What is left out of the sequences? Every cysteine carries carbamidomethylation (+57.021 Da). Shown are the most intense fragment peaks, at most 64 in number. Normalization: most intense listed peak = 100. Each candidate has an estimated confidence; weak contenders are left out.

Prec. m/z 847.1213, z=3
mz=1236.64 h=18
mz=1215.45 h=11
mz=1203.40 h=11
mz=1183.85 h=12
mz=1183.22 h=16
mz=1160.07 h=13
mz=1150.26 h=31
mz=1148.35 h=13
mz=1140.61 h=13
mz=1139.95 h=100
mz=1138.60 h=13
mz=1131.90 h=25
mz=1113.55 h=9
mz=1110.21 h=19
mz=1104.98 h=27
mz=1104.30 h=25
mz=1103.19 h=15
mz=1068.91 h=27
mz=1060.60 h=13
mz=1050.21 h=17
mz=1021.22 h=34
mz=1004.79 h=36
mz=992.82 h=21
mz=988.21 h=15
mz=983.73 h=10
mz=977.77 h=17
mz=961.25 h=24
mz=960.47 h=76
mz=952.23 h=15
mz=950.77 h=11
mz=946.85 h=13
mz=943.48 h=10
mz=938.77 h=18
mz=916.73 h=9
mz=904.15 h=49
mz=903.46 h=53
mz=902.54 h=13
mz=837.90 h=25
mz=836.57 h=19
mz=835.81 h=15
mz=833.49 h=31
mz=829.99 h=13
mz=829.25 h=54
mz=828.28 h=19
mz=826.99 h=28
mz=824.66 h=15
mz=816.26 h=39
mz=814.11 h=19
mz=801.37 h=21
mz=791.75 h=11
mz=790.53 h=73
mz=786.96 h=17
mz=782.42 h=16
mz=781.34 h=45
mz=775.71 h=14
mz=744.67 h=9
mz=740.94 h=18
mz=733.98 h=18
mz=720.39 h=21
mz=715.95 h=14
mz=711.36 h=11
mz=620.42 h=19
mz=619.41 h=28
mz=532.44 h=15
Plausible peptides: {"LKDCIAVHTLLDTVLLDSQAASR": "fairly high, 90%"}
Chemical formula: C109H187N31O36S; Precursor mass error: -2.2 ppm; Explained intensity: 32%; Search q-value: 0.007
Fragment ions: b21^2+ at 1139.95 | y9 at 960.47 | b14^2+ at 790.53 | b16^2+ at 903.46 | b18^2+ at 1004.79 | y6 at 619.41 | b19^2+ at 1068.91 | b20^2+ at 1104.30 | b13^2+ at 740.94 | b22^2+ at 1183.22 | y5 at 532.44 | y9-NH3 at 943.48

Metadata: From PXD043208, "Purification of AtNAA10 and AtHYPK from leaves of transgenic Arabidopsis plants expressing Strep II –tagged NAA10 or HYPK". Derived from Arabidopsis thaliana. Conditions of this sample: material: leaf; time: 6 weeks after germination; medium: soil, short-day; extract: Strep-Tactin XT affinity pull-down eluate. Protease used: trypsin. Measured on Q Exactive HF (CID). The fragment scans are low resolution (about ±0.5 m/z).